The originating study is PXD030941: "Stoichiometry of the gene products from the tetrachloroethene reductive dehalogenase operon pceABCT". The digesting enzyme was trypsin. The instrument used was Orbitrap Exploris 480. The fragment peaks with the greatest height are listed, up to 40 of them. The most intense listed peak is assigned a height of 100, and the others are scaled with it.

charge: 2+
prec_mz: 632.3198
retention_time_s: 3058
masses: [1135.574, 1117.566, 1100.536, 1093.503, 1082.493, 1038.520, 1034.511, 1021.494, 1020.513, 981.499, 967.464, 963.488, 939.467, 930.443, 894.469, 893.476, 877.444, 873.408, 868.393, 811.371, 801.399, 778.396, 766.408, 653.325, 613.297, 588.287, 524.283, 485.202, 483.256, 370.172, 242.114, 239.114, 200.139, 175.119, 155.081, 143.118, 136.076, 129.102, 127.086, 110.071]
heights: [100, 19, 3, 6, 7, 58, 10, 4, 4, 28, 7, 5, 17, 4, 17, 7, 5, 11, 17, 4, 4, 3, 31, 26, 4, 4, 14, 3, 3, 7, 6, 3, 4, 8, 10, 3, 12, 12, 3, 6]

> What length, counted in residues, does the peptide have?
12 residues in total.

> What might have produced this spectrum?
GAPGSQLESVYR, probability 99%

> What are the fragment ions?
127.09 = int. PG-CO; 136.08 = imm. Y; 155.08 = int. PG; 175.12 = y1; 242.11 = int. PGS; 370.17 = b5; 483.26 = int. PGSQL; 524.28 = y4; 653.33 = y5; 766.41 = y6; 877.44 = y7-NH3; 894.47 = y7; 963.49 = y8-H2O; 981.50 = y8; 1020.51 = y9-H2O; 1021.49 = y9-NH3; 1038.52 = y9; 1117.57 = y10-H2O; 1135.57 = y10

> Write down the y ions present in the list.
y1, y4, y5, y6, y7, y8, y9 and y10.

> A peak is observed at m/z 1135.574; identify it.
It is y10 at m/z 1135.574: the last 10 residues (PGSQLESVYR), charge 1+.